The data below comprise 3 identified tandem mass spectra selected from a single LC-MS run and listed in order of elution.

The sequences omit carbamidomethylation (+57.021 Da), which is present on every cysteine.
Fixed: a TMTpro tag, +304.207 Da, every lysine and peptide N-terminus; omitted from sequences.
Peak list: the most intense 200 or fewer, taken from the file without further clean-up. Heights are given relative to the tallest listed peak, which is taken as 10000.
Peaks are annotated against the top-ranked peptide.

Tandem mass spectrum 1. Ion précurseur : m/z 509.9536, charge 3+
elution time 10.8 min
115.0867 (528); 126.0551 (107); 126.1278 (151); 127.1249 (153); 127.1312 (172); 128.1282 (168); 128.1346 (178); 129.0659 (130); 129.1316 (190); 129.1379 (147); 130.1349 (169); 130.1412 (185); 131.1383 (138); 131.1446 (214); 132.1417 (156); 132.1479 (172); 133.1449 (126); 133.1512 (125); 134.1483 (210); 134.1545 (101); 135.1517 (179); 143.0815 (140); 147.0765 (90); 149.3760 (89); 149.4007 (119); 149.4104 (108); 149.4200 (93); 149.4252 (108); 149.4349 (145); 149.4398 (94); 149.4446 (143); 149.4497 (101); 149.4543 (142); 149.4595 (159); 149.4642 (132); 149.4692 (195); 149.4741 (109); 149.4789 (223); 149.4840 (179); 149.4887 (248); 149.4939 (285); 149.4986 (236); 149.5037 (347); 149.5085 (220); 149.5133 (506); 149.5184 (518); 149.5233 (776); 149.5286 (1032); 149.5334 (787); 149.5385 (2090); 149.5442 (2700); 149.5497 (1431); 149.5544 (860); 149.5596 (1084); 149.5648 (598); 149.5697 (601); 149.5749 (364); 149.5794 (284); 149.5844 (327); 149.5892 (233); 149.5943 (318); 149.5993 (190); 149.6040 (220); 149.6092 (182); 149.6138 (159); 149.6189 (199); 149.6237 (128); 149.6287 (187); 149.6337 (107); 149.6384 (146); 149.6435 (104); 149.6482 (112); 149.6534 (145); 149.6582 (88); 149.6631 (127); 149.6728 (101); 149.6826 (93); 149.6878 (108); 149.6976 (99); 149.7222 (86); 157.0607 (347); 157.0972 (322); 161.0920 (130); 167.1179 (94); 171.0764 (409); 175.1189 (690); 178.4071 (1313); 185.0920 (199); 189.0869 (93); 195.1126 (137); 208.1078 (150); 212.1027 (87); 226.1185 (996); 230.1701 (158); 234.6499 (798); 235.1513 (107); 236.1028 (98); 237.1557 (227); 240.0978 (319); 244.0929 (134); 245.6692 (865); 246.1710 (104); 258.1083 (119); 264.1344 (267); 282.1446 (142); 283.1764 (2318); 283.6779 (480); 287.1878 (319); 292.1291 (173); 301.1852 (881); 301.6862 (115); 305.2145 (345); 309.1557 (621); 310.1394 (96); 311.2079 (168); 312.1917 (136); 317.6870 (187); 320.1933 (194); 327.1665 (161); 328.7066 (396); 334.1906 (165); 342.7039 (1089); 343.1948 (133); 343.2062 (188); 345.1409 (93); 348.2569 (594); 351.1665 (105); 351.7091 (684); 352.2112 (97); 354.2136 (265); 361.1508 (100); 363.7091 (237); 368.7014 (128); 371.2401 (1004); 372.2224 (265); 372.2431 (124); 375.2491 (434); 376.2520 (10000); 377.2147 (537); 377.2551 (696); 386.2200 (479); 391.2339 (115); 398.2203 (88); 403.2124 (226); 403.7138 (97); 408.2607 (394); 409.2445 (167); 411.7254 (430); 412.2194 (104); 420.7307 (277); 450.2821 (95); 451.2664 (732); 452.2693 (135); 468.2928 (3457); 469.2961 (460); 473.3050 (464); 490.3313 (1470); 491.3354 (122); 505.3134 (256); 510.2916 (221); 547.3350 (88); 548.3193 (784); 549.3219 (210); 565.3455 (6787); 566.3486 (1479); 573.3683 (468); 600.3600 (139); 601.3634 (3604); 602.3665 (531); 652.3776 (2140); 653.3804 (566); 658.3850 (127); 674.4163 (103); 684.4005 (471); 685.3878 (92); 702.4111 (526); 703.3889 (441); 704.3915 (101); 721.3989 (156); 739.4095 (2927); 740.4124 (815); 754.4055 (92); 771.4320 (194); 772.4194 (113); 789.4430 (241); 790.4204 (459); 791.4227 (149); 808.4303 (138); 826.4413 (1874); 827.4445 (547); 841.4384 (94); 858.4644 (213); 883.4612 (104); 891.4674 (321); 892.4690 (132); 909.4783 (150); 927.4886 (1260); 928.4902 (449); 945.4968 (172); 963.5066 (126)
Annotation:
126.1278,tag reporter
127.1249,tag reporter
127.1312,tag reporter
128.1282,tag reporter
128.1346,tag reporter
129.1316,tag reporter
129.1379,tag reporter
130.1349,tag reporter
130.1412,tag reporter
131.1383,tag reporter
131.1446,tag reporter
132.1417,tag reporter
132.1479,tag reporter
133.1449,tag reporter
133.1512,tag reporter
134.1483,tag reporter
134.1545,tag reporter
135.1517,tag reporter
157.0972,SP-CO internal
161.0920,TS-CO internal
167.1179,PP-CO internal
171.0764,TS-H2O internal
175.1189,y1
185.0920,SP internal
189.0869,TS internal
195.1126,PP internal
226.1185,PQ internal
234.6499,y4++
235.1513,y4++ iso1
264.1344,SPP-H2O internal
282.1446,SPP internal
283.1764,y5++
283.6779,y5++ iso1
305.2145,tag ion
309.1557,PQT-H2O internal
317.6870,y6-H2O++
327.1665,PQT internal
348.2569,a1
354.2136,y3-NH3
371.2401,y3
372.2431,y3 iso1
376.2520,b1
377.2551,b1 iso1
391.2339,PPPV internal
450.2821,y4-H2O
451.2664,y4-NH3
452.2693,y4-NH3 iso1
468.2928,y4
469.2961,y4 iso1
473.3050,b2
548.3193,y5-NH3
549.3219,y5-NH3 iso1
565.3455,y5
566.3486,y5 iso1
573.3683,a3
601.3634,b3
602.3665,b3 iso1
652.3776,y6
653.3804,y6 iso1
674.4163,a4
684.4005,b4-H2O
685.3878,b4-NH3
702.4111,b4
721.3989,y7-H2O
739.4095,y7
740.4124,y7 iso1
771.4320,b5-H2O
772.4194,b5-NH3
789.4430,b5
808.4303,y8-H2O
826.4413,y8
827.4445,y8 iso1
858.4644,b6-H2O
909.4783,y9-H2O
927.4886,y9
928.4902,y9 iso1
945.4968,b7-H2O
963.5066,b7
Best candidate: APQTSSSPPPVR
Conf.: confident, 99%
Modifications: only the fixed ones
Theoretical neutral mass: 1526.8377 Da

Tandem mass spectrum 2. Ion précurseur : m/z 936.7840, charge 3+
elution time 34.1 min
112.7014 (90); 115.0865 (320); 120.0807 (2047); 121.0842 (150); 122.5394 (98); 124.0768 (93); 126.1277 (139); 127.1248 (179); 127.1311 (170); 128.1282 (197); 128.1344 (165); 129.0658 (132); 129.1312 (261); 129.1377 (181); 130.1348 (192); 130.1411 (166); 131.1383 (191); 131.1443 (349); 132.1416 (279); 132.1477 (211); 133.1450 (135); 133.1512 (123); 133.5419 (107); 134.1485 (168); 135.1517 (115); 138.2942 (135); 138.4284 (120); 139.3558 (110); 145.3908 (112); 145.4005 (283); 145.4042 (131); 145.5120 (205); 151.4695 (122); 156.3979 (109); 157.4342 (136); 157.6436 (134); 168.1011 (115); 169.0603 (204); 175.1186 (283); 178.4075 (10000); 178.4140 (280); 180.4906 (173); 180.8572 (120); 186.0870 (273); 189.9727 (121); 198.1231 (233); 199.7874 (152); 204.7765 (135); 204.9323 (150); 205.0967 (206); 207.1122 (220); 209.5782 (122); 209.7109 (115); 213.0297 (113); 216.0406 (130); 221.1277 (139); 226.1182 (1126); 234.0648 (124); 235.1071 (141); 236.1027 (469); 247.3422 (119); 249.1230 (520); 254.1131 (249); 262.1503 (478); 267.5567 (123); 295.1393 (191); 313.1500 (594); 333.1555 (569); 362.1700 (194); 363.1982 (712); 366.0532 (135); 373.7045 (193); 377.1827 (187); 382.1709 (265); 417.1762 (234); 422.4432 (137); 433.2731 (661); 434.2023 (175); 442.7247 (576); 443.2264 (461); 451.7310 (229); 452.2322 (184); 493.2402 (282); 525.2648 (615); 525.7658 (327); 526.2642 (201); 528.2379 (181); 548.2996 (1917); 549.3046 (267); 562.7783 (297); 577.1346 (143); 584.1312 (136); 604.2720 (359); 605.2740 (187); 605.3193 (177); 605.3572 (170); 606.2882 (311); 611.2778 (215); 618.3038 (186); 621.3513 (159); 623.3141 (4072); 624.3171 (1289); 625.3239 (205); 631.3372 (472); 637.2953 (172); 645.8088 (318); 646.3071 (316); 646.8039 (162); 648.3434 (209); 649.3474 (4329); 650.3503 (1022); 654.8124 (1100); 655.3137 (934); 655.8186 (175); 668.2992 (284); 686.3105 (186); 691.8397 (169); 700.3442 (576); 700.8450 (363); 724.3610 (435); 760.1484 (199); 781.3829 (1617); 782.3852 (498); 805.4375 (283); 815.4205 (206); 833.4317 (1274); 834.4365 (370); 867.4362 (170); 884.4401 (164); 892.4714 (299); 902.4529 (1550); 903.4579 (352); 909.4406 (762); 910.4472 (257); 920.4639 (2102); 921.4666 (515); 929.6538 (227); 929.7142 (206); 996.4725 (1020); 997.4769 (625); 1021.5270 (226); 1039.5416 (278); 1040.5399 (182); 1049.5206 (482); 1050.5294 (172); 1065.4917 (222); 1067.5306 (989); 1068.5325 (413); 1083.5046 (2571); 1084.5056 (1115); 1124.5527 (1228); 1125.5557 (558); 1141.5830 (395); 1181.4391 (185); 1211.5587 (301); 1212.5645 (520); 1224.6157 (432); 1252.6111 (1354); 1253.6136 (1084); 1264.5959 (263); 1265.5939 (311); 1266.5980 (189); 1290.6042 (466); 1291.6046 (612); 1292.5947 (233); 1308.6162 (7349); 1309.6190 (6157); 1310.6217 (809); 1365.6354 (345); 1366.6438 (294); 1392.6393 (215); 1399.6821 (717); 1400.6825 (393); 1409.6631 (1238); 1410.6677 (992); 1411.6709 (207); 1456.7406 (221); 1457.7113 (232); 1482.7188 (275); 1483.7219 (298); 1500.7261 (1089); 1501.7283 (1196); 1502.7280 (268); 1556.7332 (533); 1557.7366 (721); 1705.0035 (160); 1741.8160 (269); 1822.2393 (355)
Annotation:
120.0807,imm F
121.0842,imm F iso1
126.1277,tag reporter
127.1248,tag reporter
127.1311,tag reporter
128.1282,tag reporter
128.1344,tag reporter
129.1312,tag reporter
129.1377,tag reporter
130.1348,tag reporter
130.1411,tag reporter
131.1383,tag reporter
131.1443,tag reporter
132.1416,tag reporter
132.1477,tag reporter
133.1450,tag reporter
133.1512,tag reporter
134.1485,tag reporter
135.1517,tag reporter
175.1186,y1
186.0870,GQ internal
198.1231,PQ-CO internal
205.0967,FG internal
207.1122,SF-CO internal
221.1277,FT-CO internal
226.1182,PQ internal
235.1071,SF internal
249.1230,FT internal
262.1503,y2
295.1393,PQS-H2O internal
313.1500,PQS internal
333.1555,FGQ internal
362.1700,TPY internal
363.1982,y3
377.1827,QFT internal
433.2731,b1
434.2023,GQFT internal
528.2379,PQSSQ internal
548.2996,b2
549.3046,b2 iso1
604.2720,PSSFGQ internal
605.2740,PSSFGQ internal iso1
606.2882,y11++
621.3513,a3
623.3141,y5
624.3171,y5 iso1
625.3239,y5 iso2
631.3372,b3-H2O
645.8088,y12-H2O++
646.3071,y12-H2O++ iso1
646.8039,y12-H2O++ iso2
649.3474,b3
650.3503,b3 iso1
654.8124,y12++
655.3137,y12++ iso1
655.8186,y12++ iso2
724.3610,y6
781.3829,y7
782.3852,y7 iso1
805.4375,a5
815.4205,b5-H2O
833.4317,b5
834.4365,b5 iso1
892.4714,a6
902.4529,b6-H2O
903.4579,b6-H2O iso1
909.4406,y8
910.4472,y8 iso1
920.4639,b6
921.4666,b6 iso1
996.4725,y9
997.4769,y9 iso1
1039.5416,a7
1040.5399,a7 iso1
1049.5206,b7-H2O
1050.5294,b7-H2O iso1
1065.4917,y10-H2O
1067.5306,b7
1068.5325,b7 iso1
1083.5046,y10
1084.5056,y10 iso1
1124.5527,b8
1125.5557,b8 iso1
1211.5587,y11
1224.6157,a9
1252.6111,b9
1253.6136,b9 iso1
1290.6042,y12-H2O
1291.6046,y12-H2O iso1
1308.6162,y12
1309.6190,y12 iso1
1310.6217,y12 iso2
1392.6393,y13-NH3
1399.6821,b10
1400.6825,b10 iso1
1409.6631,y13
1410.6677,y13 iso1
1411.6709,y13 iso2
1482.7188,b11-H2O
1483.7219,b11-H2O iso1
1500.7261,b11
1501.7283,b11 iso1
1502.7280,b11 iso2
1556.7332,y14
1557.7366,y14 iso1
1741.8160,y16
Best candidate: QDTPSSFGQFTPQSSQGTPYTSR
Conf.: confident, 99%
Modifications: only the fixed ones
Theoretical neutral mass: 2807.3323 Da

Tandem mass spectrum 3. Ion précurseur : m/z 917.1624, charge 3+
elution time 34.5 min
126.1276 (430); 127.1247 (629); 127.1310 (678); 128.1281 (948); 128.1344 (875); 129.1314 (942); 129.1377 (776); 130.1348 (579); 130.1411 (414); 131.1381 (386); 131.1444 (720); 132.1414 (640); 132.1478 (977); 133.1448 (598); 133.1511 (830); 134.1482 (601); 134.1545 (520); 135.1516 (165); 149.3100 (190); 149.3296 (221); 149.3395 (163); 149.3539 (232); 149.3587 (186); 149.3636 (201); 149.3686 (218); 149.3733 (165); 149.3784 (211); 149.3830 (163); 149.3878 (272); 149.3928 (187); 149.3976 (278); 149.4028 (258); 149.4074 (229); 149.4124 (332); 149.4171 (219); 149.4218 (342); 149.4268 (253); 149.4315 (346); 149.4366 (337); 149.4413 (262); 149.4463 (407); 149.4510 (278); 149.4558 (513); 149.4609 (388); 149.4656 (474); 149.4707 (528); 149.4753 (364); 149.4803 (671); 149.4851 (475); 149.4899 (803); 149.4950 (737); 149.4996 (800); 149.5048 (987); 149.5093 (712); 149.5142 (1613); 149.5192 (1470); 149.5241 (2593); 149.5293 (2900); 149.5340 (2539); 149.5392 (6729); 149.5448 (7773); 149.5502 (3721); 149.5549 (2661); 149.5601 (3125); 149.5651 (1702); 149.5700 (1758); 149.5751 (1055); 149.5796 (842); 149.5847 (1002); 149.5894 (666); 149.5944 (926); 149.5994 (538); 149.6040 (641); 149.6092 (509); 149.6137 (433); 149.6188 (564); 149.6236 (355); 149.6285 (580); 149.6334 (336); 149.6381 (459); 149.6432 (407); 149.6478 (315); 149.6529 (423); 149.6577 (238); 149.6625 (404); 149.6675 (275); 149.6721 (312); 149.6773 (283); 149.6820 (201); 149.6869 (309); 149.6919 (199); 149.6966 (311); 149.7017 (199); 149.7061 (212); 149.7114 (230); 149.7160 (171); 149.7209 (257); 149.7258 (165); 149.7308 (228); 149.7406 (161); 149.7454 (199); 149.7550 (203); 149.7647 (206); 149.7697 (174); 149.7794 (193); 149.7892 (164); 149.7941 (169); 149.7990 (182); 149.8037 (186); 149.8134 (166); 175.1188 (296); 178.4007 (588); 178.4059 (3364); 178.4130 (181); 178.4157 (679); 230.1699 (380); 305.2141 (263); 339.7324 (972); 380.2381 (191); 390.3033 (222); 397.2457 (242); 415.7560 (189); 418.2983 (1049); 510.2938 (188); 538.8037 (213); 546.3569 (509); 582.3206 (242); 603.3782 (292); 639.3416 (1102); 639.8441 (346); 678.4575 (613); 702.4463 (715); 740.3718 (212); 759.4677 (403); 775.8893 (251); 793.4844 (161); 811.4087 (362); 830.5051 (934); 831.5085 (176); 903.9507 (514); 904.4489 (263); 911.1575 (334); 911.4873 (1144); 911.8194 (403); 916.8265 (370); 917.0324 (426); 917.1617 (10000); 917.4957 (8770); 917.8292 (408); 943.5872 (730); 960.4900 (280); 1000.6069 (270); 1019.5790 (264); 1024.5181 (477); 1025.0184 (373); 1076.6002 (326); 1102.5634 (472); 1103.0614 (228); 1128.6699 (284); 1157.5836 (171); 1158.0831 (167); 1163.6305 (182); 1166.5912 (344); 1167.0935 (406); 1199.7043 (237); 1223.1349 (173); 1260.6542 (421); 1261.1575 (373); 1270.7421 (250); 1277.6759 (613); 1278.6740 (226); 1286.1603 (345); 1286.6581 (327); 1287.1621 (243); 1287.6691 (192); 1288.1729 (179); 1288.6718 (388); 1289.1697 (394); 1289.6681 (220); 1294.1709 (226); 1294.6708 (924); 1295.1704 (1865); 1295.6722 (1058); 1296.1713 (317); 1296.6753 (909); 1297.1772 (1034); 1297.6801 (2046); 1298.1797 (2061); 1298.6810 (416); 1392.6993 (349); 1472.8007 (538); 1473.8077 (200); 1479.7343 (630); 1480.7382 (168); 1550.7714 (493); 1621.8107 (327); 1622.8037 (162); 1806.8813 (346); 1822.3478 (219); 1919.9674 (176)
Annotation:
126.1276,tag reporter
127.1247,tag reporter
127.1310,tag reporter
128.1281,tag reporter
128.1344,tag reporter
129.1314,tag reporter
129.1377,tag reporter
130.1348,tag reporter
130.1411,tag reporter
131.1381,tag reporter
131.1444,tag reporter
132.1414,tag reporter
132.1478,tag reporter
133.1448,tag reporter
133.1511,tag reporter
134.1482,tag reporter
134.1545,tag reporter
135.1516,tag reporter
175.1188,y1
305.2141,tag ion
339.7324,y3++
390.3033,a1
397.2457,y4++
418.2983,b1
510.2938,y6++
538.8037,y7++
546.3569,b2
582.3206,y8++
603.3782,b3
639.3416,y9++
639.8441,y9++ iso1
678.4575,y3
702.4463,b4
740.3718,y11++
759.4677,b5
775.8893,y12++
793.4844,y4
811.4087,y13++
830.5051,b6
831.5085,b6 iso1
903.9507,y15++
904.4489,y15++ iso1
911.1575,precursor-H2O+++
911.4873,precursor-NH3+++
911.8194,precursor-NH3+++ iso1
917.1617,precursor+++
917.4957,precursor+++ iso1
917.8292,precursor+++ iso2
943.5872,b7
960.4900,y16++
1000.6069,b8
1019.5790,y6
1024.5181,y18++
1025.0184,y18++ iso1
1076.6002,y7
1102.5634,y20++
1103.0614,y20++ iso1
1128.6699,b9
1157.5836,y21-H2O++
1158.0831,y21-H2O++ iso1
1163.6305,y8
1166.5912,y21++
1167.0935,y21++ iso1
1199.7043,b10
1260.6542,y9-NH3
1270.7421,b11
1277.6759,y9
1278.6740,y9 iso1
1392.6993,y10
1472.8007,b13
1473.8077,b13 iso1
1479.7343,y11
1480.7382,y11 iso1
1550.7714,y12
1621.8107,y13
1622.8037,y13 iso1
1806.8813,y15
1919.9674,y16
Best candidate: LQGVGALGQAASDNSGPEDAKR
Conf.: confident, 99%
Modifications: only the fixed ones
Theoretical neutral mass: 2748.4652 Da

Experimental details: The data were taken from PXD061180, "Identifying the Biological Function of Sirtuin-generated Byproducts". Organism of origin: Homo sapiens. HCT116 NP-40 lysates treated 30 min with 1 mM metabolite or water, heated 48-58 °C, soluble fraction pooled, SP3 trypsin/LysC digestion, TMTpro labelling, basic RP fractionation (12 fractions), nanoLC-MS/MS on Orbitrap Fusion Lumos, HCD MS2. Experimental condition: strain: HCT116; material: cell lysate; extract: soluble fraction after 48-58 °C heat gradient; multiplexed treatments: water control, O-acetyl-ADP-ribose, ADP-ribose, nicotinamide, NAD, AMP (1 mM each). The digesting enzyme was trypsin. Data were collected with HCD fragmentation on Orbitrap Fusion Lumos.